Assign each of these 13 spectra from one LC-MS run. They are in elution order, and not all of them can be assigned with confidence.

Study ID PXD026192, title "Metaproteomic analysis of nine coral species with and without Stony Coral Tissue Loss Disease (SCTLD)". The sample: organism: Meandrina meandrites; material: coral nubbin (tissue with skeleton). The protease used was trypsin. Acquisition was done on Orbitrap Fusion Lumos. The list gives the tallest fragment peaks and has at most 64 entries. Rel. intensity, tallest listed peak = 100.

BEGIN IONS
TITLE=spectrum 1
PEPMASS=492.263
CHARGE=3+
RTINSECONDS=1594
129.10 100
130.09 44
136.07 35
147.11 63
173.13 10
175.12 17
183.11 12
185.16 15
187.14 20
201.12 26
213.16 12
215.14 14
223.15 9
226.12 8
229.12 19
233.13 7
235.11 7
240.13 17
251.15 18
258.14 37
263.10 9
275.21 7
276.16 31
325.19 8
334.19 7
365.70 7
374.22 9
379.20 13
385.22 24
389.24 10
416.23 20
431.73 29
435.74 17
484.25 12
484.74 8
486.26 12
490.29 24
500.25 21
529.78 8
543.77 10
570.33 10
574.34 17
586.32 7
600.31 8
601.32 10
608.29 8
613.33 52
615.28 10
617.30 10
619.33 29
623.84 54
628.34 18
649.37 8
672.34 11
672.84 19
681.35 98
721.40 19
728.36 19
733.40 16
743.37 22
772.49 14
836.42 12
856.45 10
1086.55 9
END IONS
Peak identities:
129.10	y1-H2O
130.09	y1-NH3
147.11	y1
187.14	internal-TL-CO
201.12	a2
215.14	internal-TL
229.12	b2
258.14	y2-H2O
276.16	y2
365.70	y6-NH3²⁺
374.22	y6²⁺
385.22	internal-DLR
389.24	y3
416.23	y10³⁺
431.73	y7²⁺
484.25	b8-H2O²⁺
484.74	b8-NH3²⁺
486.26	precursor-H2O³⁺
490.29	y4
500.25	internal-DLRD
543.77	b9²⁺
600.31	b10²⁺
601.32	y5-H2O
613.33	b5
619.33	y5
623.84	y10²⁺
672.34	y11-H2O²⁺
672.84	y11-NH3²⁺
681.35	y11²⁺
728.36	b6
856.45	b7
1086.55	b9
Suggested sequence: LDLRDDKETLEK - 99%
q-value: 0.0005
Measured neutral mass: 1473.767 Da

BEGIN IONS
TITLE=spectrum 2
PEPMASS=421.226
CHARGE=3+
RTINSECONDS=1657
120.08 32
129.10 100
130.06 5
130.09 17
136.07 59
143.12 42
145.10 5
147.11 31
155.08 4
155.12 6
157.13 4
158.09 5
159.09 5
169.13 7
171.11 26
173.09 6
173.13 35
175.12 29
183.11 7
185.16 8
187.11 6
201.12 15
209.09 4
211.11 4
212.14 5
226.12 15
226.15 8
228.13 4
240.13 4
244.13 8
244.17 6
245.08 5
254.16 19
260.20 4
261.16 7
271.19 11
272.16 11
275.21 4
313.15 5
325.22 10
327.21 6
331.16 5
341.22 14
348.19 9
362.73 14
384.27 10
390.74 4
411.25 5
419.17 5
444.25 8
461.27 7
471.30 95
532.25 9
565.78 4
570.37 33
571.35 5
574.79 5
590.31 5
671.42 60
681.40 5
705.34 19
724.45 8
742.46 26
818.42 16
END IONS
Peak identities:
129.10	y1-H2O
130.09	y1-NH3
147.11	y1
173.13	a2
183.11	b2-H2O
201.12	b2
244.13	y2-NH3
261.16	y2
331.16	y3-NH3
348.19	y3
444.25	b4
461.27	y4
574.79	y10²⁺
590.31	y5
705.34	y6
818.42	y7
Suggested sequence: LSDKIDELSNK - 99%
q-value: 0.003
Measured neutral mass: 1260.656 Da

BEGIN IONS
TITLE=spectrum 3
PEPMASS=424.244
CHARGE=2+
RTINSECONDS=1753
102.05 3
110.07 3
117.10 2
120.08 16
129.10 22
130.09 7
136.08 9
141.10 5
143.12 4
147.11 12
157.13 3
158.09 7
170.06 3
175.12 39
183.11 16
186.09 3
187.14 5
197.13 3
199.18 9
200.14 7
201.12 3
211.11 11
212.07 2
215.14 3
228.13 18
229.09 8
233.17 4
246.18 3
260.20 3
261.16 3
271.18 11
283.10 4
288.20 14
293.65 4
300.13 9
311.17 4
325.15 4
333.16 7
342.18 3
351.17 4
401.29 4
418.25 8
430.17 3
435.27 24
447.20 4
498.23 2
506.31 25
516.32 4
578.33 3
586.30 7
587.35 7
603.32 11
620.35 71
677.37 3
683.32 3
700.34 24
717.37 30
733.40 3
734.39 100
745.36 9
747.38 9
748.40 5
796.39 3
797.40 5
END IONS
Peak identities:
120.08	imm F
158.09	y1-NH3
175.12	y1
186.09	internal-NA
200.14	a2
211.11	b2-NH3
228.13	b2
229.09	internal-NN
233.17	internal-FI-CO
261.16	internal-FI
271.18	y2-NH3
288.20	y2
300.13	internal-NNA
325.15	b3-NH3
333.16	internal-NAF
342.18	b3
418.25	y3-NH3
435.27	y3
447.20	internal-NNAF
506.31	y4
603.32	y5-NH3
620.35	y5
717.37	y6-NH3
734.39	y6
Suggested sequence: INNAFIR - 99%
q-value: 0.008
Measured neutral mass: 846.473 Da

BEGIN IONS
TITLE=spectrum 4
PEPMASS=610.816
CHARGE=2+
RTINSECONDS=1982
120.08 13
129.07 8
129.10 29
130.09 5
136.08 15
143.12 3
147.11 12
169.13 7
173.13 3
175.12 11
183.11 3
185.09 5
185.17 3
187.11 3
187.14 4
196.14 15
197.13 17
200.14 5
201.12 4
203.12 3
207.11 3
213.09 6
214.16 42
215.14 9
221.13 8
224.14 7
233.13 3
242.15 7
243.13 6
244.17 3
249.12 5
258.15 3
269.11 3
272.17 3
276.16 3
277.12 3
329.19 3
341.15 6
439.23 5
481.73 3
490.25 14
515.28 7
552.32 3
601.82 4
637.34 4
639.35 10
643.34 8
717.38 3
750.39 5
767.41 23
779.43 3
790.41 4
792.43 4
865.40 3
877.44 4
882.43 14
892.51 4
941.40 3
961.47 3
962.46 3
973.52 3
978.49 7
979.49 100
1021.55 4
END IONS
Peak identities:
136.08	imm Y
173.13	internal-SI-CO
175.12	y1
183.11	internal-SI-H2O
185.09	internal-PD-CO
201.12	internal-SI
213.09	internal-PD
214.16	a2
224.14	b2-H2O
242.15	b2
276.16	y2
341.15	internal-PDQ
439.23	y3
481.73	y8-NH3²⁺
490.25	y8²⁺
552.32	y4
601.82	precursor-H2O²⁺
639.35	y5
767.41	y6
865.40	y7-NH3
882.43	y7
961.47	y8-H2O
962.46	y8-NH3
979.49	y8
Suggested sequence: QIPDQSIYTR - 99%
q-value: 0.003
Measured neutral mass: 1219.617 Da

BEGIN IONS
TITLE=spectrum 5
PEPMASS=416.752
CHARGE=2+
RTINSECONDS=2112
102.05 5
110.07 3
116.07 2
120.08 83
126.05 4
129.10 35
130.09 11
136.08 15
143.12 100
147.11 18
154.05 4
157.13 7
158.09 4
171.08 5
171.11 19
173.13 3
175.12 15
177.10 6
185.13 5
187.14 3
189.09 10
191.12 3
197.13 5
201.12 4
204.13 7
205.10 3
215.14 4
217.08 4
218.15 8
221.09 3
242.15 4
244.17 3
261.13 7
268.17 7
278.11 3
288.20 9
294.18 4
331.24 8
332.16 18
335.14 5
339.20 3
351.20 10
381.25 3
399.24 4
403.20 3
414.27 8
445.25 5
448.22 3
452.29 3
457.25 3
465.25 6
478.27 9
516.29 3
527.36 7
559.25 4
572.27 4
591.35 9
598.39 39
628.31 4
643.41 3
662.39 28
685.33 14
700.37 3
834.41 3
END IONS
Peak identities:
129.10	y1-H2O
130.09	y1-NH3
143.12	a2
147.11	y1
171.11	b2
201.12	y2-NH3
218.15	y2
242.15	b3
331.24	y3
332.16	internal-ALM(ox)
414.27	y4-CH4SO
445.25	internal-IALM(ox)
478.27	y4
527.36	y5-CH4SO
591.35	y5
598.39	y6-CH4SO
662.39	y6
Suggested sequence: GIALM(ox)LAK - 95%
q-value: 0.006
Measured neutral mass: 831.489 Da

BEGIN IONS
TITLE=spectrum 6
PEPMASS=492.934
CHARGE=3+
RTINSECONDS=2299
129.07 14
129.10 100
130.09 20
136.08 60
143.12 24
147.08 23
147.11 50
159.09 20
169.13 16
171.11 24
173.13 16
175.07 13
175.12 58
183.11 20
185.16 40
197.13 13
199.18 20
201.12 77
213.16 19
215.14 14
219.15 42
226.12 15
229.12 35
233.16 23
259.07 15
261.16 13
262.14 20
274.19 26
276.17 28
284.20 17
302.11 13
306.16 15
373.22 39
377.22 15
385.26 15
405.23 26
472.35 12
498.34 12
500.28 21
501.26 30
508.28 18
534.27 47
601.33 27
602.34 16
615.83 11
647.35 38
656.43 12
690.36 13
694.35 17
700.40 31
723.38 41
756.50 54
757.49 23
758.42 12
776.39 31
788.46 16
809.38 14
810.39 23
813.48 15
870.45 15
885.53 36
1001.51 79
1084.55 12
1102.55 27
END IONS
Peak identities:
175.12	y1
219.15	a2
306.16	y2
377.22	internal-FKT
405.23	y3
501.26	y8²⁺
534.27	y4
615.83	y10²⁺
647.35	y5
776.39	y6
1001.51	y8
1084.55	y9-H2O
1102.55	y9
Suggested sequence: VFKTPQELEVMR - 99%
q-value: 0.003
Measured neutral mass: 1475.780 Da

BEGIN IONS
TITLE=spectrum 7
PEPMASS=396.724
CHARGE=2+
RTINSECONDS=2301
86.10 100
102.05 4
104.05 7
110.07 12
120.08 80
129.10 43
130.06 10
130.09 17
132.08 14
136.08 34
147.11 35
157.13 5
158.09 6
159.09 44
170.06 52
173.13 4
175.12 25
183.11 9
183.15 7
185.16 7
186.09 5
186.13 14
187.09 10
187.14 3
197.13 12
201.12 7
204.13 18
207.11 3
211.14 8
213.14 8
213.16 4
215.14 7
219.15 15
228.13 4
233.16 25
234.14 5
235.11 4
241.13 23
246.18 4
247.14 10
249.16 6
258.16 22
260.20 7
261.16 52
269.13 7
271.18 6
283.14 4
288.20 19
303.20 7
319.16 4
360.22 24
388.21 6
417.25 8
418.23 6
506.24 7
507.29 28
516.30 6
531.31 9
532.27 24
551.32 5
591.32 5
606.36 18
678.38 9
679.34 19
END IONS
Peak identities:
120.08	imm F
129.10	y1-H2O
130.09	y1-NH3
147.11	y1
159.09	imm W
204.13	y2
258.16	a2
261.16	y3
360.22	y4
388.21	precursor-NH3²⁺
507.29	y5
606.36	y6
Suggested sequence: WVFVGGK - 98%
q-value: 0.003
Measured neutral mass: 791.433 Da

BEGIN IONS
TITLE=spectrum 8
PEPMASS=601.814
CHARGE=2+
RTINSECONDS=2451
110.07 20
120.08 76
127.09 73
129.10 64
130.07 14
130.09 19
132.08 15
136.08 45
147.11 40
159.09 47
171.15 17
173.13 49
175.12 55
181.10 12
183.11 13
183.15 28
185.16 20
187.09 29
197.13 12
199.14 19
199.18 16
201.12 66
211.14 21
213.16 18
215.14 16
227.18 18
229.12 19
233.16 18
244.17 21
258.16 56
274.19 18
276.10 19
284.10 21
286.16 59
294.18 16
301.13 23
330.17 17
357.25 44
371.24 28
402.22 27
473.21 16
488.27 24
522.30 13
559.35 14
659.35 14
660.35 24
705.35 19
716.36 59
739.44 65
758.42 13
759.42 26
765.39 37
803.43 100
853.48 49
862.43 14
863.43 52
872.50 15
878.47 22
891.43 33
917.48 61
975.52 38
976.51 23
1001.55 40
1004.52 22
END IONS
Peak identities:
129.10	y1-H2O
130.09	y1-NH3
147.11	y1
159.09	imm W
201.12	y2-NH3
258.16	a2
286.16	b2
402.22	y7²⁺
473.21	internal-PM(ox)VE
559.35	y5
739.44	y7-CH4SO
803.43	y7
853.48	y8-CH4SO
917.48	y8
Suggested sequence: VWNPM(ox)VELAK - 90%
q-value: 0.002
Measured neutral mass: 1201.613 Da

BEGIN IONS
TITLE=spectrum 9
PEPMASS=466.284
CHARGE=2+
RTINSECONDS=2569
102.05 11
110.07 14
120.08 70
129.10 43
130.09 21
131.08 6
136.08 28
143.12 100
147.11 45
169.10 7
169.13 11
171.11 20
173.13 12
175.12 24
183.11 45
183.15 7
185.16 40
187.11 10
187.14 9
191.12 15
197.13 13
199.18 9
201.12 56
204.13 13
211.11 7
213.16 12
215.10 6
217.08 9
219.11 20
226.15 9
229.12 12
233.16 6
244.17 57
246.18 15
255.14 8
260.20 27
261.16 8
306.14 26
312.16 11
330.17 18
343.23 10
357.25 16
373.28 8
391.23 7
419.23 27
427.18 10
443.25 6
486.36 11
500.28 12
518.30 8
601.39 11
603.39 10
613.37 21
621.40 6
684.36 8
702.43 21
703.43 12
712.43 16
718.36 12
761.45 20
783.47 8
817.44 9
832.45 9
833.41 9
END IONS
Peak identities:
120.08	imm F
129.10	y1-H2O
130.09	y1-NH3
143.12	a2
147.11	y1
171.11	b2
226.15	y2-H2O
244.17	y2
306.14	internal-SAF
343.23	y3
419.23	internal-ISAF
603.39	y5
761.45	y7
Suggested sequence: GISAFIVPK - 80%
Measured neutral mass: 930.553 Da

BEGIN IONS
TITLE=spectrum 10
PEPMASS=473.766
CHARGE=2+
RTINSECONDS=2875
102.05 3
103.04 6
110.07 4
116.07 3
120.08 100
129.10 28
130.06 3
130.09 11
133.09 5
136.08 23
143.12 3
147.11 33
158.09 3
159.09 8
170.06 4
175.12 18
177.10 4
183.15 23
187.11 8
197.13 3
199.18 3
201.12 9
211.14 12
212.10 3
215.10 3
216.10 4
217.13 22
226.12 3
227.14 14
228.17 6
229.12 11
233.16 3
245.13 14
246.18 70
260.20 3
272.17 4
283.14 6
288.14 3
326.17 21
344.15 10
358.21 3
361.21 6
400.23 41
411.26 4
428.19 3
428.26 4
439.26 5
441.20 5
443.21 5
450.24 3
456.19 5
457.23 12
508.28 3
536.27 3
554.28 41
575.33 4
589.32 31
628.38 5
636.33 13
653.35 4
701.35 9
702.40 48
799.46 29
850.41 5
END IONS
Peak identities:
120.08	imm F
129.10	y1-H2O
130.09	y1-NH3
147.11	y1
183.15	internal-PL-CO
187.11	internal-DV-CO
201.12	internal-LD-CO
211.14	internal-PL
215.10	internal-DV
217.13	a2
228.17	y2-H2O
229.12	internal-LD
245.13	b2
246.18	y2
326.17	internal-PLD
344.15	internal-DLD
358.21	b3
361.21	y3
400.23	y7²⁺
439.26	internal-PLDL
443.21	internal-DLDV
457.23	internal-LDLD
554.28	internal-PLDLD
589.32	y5
653.35	internal-PLDLDV
701.35	b6
702.40	y6
799.46	y7
Suggested sequence: FPLDLDVK - 90%
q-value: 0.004
Measured neutral mass: 945.517 Da

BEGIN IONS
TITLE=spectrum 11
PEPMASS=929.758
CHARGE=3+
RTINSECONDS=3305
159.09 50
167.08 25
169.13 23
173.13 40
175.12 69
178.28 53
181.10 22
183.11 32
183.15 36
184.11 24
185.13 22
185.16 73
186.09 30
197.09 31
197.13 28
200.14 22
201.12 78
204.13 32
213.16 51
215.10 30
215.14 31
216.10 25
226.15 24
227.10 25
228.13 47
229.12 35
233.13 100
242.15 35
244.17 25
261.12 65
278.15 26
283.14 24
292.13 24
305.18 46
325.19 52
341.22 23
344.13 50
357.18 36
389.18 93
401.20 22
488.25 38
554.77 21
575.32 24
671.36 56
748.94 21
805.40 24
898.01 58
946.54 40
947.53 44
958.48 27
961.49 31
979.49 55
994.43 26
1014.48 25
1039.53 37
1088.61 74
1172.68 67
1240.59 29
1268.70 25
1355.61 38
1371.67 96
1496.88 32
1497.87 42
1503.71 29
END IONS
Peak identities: none
Suggested sequence: no reliable match
Measured neutral mass: 2786.252 Da

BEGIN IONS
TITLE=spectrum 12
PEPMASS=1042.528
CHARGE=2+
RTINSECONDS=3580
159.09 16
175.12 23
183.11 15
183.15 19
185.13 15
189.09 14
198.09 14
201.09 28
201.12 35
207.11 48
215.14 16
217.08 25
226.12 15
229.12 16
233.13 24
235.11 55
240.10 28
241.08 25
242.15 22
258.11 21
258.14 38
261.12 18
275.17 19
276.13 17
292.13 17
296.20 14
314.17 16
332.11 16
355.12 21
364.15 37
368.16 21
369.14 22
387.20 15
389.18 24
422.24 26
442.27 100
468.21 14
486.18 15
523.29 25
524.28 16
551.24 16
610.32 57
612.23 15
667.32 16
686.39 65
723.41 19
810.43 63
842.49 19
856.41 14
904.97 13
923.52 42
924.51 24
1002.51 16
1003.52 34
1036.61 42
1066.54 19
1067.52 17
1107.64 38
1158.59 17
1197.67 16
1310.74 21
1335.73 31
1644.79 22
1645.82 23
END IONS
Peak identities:
207.11	a2
235.11	b2
258.14	y2-NH3
275.17	y2
364.15	b3
422.24	y3
523.29	y4
610.32	y5
723.41	y6
810.43	y7
923.52	y8
1036.61	y9
1107.64	y10
1644.79	b15-H2O
1645.82	b15-NH3
Suggested sequence: YAEEQQDLALLSISTFQK - 99%
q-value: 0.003
Measured neutral mass: 2083.041 Da

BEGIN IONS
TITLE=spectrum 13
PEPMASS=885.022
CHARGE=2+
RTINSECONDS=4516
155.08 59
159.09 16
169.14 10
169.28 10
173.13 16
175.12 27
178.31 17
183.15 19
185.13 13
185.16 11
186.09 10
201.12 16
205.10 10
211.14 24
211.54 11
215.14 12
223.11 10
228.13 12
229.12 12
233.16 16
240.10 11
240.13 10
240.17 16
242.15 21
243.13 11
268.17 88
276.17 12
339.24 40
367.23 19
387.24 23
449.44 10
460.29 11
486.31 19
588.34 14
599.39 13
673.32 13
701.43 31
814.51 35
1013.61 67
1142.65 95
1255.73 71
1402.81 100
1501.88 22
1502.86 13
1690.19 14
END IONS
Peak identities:
155.08	b2
175.12	y1
183.15	internal-PL-CO
185.13	internal-AL
211.14	internal-PL
215.14	internal-LE-CO
240.17	a3
242.15	internal-IQ
243.13	internal-LE
268.17	b3
276.17	y2
339.24	a4
367.23	b4
460.29	y4
588.34	y5
701.43	y6
814.51	y7
1013.61	y9
1142.65	y10
1255.73	y11
1402.81	y12
1501.88	y13
Suggested sequence: GPLVFLEQALIQLATR - 99%
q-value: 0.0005
Measured neutral mass: 1768.029 Da